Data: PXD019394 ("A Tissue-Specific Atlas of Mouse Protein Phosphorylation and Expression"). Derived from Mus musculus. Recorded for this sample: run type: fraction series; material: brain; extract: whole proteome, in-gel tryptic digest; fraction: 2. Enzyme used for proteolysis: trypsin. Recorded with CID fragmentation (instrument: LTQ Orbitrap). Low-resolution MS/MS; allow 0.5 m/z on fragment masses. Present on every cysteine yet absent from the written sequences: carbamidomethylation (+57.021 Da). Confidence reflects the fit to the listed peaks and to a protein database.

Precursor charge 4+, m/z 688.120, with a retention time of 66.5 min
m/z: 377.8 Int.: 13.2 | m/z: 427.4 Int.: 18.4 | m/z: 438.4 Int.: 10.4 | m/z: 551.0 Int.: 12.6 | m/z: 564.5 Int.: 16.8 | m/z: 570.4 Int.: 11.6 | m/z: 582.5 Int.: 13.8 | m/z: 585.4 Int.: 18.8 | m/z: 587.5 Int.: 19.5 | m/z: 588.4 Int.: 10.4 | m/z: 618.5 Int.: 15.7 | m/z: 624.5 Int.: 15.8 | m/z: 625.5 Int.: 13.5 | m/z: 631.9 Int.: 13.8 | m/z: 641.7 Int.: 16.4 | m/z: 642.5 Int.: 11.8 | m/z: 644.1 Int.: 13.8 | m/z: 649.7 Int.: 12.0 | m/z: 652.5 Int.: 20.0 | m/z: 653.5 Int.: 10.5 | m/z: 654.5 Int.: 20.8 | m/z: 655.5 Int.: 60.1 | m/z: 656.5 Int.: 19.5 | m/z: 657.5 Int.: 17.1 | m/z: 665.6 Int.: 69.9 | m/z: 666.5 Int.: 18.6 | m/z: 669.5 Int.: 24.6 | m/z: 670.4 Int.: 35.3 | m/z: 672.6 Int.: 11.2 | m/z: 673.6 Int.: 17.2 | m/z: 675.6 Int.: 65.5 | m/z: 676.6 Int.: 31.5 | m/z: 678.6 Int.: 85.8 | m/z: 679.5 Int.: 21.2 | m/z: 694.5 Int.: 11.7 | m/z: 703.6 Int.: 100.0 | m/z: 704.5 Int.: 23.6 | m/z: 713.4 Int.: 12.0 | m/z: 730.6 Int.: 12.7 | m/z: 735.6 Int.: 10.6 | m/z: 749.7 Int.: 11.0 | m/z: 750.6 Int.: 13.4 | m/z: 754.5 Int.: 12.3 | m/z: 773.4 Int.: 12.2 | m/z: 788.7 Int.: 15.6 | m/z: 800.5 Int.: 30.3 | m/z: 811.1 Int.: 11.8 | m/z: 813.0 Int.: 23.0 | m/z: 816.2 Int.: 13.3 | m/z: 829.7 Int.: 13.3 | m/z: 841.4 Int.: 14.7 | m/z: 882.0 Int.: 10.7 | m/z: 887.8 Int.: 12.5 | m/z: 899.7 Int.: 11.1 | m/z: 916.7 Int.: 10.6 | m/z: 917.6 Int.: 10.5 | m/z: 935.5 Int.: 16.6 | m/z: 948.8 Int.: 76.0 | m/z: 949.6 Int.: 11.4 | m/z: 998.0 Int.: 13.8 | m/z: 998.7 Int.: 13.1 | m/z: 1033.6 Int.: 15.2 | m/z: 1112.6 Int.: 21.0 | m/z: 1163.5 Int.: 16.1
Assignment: unassigned